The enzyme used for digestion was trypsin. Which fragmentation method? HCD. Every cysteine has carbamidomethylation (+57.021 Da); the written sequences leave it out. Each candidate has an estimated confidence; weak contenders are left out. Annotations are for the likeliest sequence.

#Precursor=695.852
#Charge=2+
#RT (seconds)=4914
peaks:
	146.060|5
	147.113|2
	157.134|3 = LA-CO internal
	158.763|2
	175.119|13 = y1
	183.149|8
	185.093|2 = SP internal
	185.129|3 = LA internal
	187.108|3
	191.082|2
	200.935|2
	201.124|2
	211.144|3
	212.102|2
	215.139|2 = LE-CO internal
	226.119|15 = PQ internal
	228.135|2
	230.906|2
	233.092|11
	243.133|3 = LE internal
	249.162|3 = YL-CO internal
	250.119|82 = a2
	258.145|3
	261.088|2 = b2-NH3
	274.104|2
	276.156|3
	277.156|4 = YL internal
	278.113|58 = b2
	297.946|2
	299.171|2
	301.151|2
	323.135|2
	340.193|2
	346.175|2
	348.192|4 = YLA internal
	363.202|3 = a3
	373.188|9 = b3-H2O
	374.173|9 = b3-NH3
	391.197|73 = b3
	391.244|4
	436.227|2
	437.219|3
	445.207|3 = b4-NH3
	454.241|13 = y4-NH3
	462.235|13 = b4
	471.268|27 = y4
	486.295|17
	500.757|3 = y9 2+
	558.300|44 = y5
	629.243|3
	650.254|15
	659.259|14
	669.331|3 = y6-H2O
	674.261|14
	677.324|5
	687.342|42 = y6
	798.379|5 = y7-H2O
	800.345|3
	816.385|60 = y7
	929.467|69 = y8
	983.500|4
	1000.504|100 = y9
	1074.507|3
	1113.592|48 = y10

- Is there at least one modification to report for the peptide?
  No, none.

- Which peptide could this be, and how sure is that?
  1. NYLALEESPQAR (near certain, 99%)

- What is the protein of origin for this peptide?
  Metal-dependent hydrolase (B9G79_02915, A0A1Z3N543, Bdellovibrio bacteriovorus), residues 368 to 379.